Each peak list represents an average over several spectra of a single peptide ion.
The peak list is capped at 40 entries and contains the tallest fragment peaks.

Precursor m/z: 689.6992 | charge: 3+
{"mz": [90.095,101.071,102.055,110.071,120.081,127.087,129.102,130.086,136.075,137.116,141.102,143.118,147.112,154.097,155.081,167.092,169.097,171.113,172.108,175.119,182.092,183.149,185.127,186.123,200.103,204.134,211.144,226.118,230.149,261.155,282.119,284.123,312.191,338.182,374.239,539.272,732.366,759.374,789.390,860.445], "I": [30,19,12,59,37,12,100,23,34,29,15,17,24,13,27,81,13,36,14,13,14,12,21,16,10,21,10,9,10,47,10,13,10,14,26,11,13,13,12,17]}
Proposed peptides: {"QATKGEVVSH(cam)IASDNVLGGK": 0.45, "QATK(cam)GEVVSHIASDNVLGGK": 0.40, "QATKGE(cam)VVSHIASDNVLGGK": 0.05}
The peaks do not settle the modification site.
Annotation, taking the likeliest candidate:
| m/z | ion |
|---|---|
| 101.071 | a1 |
| 102.055 | Imm-E |
| 110.071 | Imm-H |
| 129.102 | y1-H2O |
| 130.086 | y1-NH3 |
| 147.112 | y1 |
| 172.108 | a2 |
| 182.092 | b2-H2O |
| 186.123 | y2-H2O |
| 200.103 | b2 |
| 204.134 | y2 |
| 261.155 | y3 |
| 284.123 | b3-NH3 |
| 374.239 | y4 |
| 539.272 | b10-NH3(2+) |
| 860.445 | y9 |

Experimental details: Species sampled: Escherichia coli. Peptide fragmentation: HCD.